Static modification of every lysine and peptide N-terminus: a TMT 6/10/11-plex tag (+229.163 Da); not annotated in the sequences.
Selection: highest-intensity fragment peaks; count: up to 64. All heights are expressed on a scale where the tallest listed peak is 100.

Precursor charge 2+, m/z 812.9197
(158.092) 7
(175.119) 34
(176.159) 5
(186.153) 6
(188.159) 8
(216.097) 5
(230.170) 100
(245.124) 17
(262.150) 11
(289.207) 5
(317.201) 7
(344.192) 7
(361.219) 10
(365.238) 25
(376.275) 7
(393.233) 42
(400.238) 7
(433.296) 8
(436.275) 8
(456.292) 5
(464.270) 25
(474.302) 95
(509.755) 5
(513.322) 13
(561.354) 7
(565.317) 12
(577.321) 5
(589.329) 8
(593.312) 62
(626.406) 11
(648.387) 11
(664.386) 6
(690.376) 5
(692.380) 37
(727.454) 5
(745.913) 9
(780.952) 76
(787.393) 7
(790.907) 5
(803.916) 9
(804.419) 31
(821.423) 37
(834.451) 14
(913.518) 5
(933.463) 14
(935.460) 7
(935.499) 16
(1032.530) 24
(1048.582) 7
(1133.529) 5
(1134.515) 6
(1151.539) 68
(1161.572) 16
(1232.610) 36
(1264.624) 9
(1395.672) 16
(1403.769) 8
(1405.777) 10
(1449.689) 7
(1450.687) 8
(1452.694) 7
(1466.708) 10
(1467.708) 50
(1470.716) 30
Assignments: y1-NH3 (158.092), y1 (175.119), int NT (216.097), tag ion (230.170), y2-NH3 (245.124), y2 (262.150), y3-NH3 (344.192), y3 (361.219), a1 (365.238), b1 (393.233), a2 (436.275), y4-H2O (456.292), b2 (464.270), y4 (474.302), a3 (565.317), y5 (589.329), b3 (593.312), a4 (664.386), y6 (690.376), b4 (692.380), y7-NH3 (787.393), precursor-H2O^2 (803.916), y7 (804.419), b5 (821.423), y8 (933.463), b6 (935.460), y9 (1032.530), b8-H2O (1133.529), b8-NH3 (1134.515), b8 (1151.539), y10 (1161.572), y11 (1232.610), b9 (1264.624)
Likeliest peptide: YAEVENTDIVSR, 99%
Mods: only the fixed ones
Theoretical neutral mass: 1623.8307 Da
Error: -3.6 ppm
Intensity explained: 67%
Backbone bonds with an ion: 11 of 11
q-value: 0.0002
Neutral mass: 1623.825 Da
Stretches of unproven order: none

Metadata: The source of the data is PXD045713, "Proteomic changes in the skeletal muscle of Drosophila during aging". The origin of the sample is Drosophila melanogaster. Recorded for this sample: run type: fraction series; strain: w1118; material: thorax (skeletal muscle), male; mixed conditions: age 1 week and 8 weeks; fraction: 1. Digestion protease: trypsin. Instrument and fragmentation method: Orbitrap Fusion, HCD.